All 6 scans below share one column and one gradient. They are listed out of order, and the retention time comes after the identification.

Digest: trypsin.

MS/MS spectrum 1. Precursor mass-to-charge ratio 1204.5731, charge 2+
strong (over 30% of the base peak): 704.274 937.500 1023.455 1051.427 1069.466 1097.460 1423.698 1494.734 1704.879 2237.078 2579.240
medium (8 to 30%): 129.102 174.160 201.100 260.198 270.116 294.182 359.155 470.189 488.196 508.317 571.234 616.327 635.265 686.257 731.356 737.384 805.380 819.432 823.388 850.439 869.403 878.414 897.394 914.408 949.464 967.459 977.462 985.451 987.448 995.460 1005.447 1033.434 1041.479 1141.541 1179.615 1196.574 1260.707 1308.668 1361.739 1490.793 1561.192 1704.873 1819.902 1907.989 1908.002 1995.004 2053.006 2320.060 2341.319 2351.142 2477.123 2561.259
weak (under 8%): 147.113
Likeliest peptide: AEGTETDPLADEELSINDTIFK (very high)
Peak identities: 1423.698 [y12] | 1494.734 [y13] | 937.500 [y8] | 704.274 [b7] | 737.384 [y6] | 1704.873 [y15] | 129.102 [y1-H2O] | 1308.668 [y11] | 686.257 [b7-H2O] | 914.408 [b9] | 985.451 [b10] | 1179.615 [y10] | 294.182 [y2] | 1819.902 [y16] | 470.189 [b5-H2O] | 571.234 [b6-H2O] | 359.155 [b4] | 2320.060 [y21-NH3] | 488.196 [b5] | 508.317 [y4] | 147.113 [y1]
Elution time: 62.5 minutes

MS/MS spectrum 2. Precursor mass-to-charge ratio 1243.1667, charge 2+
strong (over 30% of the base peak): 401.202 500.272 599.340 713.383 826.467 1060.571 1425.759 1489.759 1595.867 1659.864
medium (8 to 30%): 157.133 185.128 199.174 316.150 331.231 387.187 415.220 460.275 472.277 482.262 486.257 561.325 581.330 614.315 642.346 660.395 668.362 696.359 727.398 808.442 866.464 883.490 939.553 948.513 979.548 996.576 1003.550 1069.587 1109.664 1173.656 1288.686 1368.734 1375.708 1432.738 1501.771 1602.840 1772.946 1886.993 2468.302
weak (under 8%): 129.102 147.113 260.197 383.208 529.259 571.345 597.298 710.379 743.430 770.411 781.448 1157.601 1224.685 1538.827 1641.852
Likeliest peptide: AITDVVNIGIGGSDLGPVM[Oxidation]VTEALK (very high)
Peak identities: 1659.864 [y17] | 1489.759 [y15] | 826.467 [b8] | 1060.571 [y10] | 500.272 [b5] | 713.383 [b7] | 599.340 [b6] | 1595.867 [y17-CH4SO] | 1425.759 [b15] | 401.202 [b4] | 996.576 [b10] | 696.359 [b7-NH3] | 1003.550 [y9] | 1173.656 [y11] | 883.490 [b9] | 1432.738 [y14] | 472.277 [a5] | 866.464 [b9-NH3] | 561.325 [y5] | 1886.993 [y19] | 1288.686 [y12] | 1602.840 [y16] | 1375.708 [y13] | 1772.946 [y18] | 316.150 [internal TDV] | 331.231 [y3] | 482.262 [b5-H2O] | 660.395 [y6] | 979.548 [b10-NH3] | 939.553 [y9-CH4SO] | 1109.664 [y11-CH4SO] | 185.128 [b2] | 1368.734 [y14-CH4SO] | 581.330 [b6-H2O] | 460.275 [y4] | 415.220 [internal TDVV] | 157.133 [a2] | 571.345 [a6] | 129.102 [y1-H2O] | 147.113 [y1] | 1224.685 [y12-CH4SO] | 1641.852 [y17-H2O] | 743.430 [y7-CH4SO] | 260.197 [y2]
Elution time: 68.9 minutes

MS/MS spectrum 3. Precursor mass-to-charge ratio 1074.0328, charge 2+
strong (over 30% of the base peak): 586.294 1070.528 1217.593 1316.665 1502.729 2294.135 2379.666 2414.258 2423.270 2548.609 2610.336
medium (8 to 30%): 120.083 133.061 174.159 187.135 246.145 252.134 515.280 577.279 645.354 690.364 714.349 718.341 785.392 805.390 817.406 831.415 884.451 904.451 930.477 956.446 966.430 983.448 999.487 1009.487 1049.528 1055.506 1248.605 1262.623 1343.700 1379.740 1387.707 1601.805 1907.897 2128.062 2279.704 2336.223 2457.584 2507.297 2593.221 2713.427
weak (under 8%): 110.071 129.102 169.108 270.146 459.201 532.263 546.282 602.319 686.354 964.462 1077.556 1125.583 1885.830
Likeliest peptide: MLIGMVDAVFADVAQPDQAR (very high)
Peak identities: 1217.593 [y11] | 586.294 [y5] | 1502.729 [y14] | 1070.528 [y10] | 1316.665 [y12] | 785.392 [y7] | 999.487 [y9] | 714.349 [y6] | 1387.707 [y13] | 884.451 [y8] | 930.477 [b9] | 831.415 [b8] | 1601.805 [y15] | 645.354 [b6] | 120.083 [imm F] | 546.282 [b5] | 1077.556 [b10]
Elution time: 82.9 minutes

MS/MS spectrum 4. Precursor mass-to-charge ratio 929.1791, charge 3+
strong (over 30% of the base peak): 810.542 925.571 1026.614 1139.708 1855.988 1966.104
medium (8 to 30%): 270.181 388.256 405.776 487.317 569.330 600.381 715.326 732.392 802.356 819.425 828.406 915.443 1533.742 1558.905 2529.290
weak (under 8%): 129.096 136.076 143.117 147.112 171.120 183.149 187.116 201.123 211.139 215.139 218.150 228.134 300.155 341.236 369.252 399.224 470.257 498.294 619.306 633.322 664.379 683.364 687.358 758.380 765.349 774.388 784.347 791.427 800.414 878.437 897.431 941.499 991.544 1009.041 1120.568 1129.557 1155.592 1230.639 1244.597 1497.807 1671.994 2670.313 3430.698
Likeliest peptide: GIVVEAYSPLGSGTSDIITDPIIVGLAK (very high)
Peak identities: 1026.614 [y10] | 810.542 [y8] | 1139.708 [y11] | 925.571 [y9] | 270.181 [b3] | 732.392 [b7] | 819.425 [b8] | 1533.742 [b16] | 569.330 [b6] | 388.256 [y4] | 405.776 [y8++] | 498.294 [b5] | 369.252 [b4] | 399.224 [internal VVEA] | 218.150 [y2] | 143.117 [a2] | 300.155 [internal VEA] | 791.427 [a8] | 147.112 [y1] | 1230.639 [b13] | 1155.592 [b12-H2O] | 215.139 [internal IT] | 136.076 [imm Y] | 201.123 [y2-NH3]
Elution time: 81.8 minutes

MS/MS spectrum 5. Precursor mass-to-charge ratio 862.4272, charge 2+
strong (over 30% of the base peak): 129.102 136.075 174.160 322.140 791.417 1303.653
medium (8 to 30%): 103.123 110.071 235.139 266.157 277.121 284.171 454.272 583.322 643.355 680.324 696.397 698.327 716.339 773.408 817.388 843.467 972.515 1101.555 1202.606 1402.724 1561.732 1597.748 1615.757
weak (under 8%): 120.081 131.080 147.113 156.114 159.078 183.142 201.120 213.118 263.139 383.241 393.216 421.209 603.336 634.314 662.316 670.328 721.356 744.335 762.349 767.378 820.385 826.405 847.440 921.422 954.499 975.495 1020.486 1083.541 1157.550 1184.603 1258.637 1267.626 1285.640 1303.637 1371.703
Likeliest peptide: SAYVTTEEFIEAVHK (very high)
Peak identities: 136.075 [imm Y] | 129.102 [y1-H2O] | 1303.653 [y11] | 322.140 [b3] | 1202.606 [y10] | 284.171 [y2] | 1101.555 [y9] | 843.467 [y7] | 972.515 [y8] | 1402.724 [y12] | 583.322 [y5] | 277.121 [internal EF] | 696.397 [y6] | 454.272 [y4] | 110.071 [imm H] | 159.078 [b2] | 1285.640 [y11-H2O] | 421.209 [b4] | 120.081 [imm F] | 147.113 [y1] | 393.216 [a4] | 383.241 [y3] | 263.139 [internal YV] | 131.080 [a2] | 1083.541 [y9-H2O] | 1184.603 [y10-H2O] | 954.499 [y8-H2O]
Elution time: 40.4 minutes

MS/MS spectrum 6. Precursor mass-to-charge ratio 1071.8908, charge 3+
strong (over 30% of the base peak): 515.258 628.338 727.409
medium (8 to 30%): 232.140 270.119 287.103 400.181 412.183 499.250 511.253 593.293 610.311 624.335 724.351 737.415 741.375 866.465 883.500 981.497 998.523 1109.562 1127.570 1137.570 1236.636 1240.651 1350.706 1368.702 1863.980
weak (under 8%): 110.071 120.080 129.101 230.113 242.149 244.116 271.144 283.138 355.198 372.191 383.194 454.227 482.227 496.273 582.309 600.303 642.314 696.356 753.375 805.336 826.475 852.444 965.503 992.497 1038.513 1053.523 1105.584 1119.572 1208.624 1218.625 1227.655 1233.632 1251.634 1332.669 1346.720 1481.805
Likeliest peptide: DGNLVEIPANEVVPGDILQLEDGVVIPADGR (very high)
Peak identities: 515.258 [y5] | 727.409 [y7] | 628.338 [y6] | 883.500 [y9] | 1127.570 [y11] | 232.140 [y2] | 1863.980 [y18] | 998.523 [y10] | 741.375 [b7] | 724.351 [b7-NH3] | 511.253 [internal PANEV] | 624.335 [internal PGDILQ] | 1350.706 [b13] | 1240.651 [y12] | 287.103 [b3] | 981.497 [y10-NH3] | 400.181 [b4] | 412.183 [internal PANE] | 499.250 [b5] | 866.465 [y9-NH3] | 1109.562 [y11-H2O] | 1368.702 [y13] | 826.475 [y8] | 496.273 [internal PGDIL] | 482.227 [b5-NH3] | 383.194 [internal PGDI] | 1481.805 [y14] | 1251.634 [b12] | 1332.669 [b13-H2O] | 355.198 [y7-H2O++] | 283.138 [internal PAN] | 242.149 [internal LQ]
Elution time: 84.5 minutes